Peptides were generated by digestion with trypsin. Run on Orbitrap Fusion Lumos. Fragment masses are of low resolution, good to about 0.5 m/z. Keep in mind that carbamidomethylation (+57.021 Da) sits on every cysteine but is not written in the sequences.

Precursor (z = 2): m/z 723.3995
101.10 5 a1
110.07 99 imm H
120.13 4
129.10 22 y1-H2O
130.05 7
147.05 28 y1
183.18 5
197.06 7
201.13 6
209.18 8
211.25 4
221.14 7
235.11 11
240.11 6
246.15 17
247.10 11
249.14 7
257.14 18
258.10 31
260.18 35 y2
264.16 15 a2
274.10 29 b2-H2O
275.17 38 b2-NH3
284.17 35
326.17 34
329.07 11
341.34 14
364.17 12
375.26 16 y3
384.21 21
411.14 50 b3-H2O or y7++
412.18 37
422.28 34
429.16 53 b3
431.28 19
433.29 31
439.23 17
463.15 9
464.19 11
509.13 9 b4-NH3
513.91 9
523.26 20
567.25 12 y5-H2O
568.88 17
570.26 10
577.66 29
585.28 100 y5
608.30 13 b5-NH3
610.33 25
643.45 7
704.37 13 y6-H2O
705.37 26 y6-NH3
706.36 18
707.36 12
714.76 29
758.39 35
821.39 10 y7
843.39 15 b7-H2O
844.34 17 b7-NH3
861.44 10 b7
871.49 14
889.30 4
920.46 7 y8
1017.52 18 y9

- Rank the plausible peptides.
  QYHPVVHPLDLK
How sure: 0.99

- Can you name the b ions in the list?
  b3 and b7.

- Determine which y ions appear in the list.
  y1, y2, y3, y5, y7, y8 and y9.

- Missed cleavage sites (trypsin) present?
  It has none.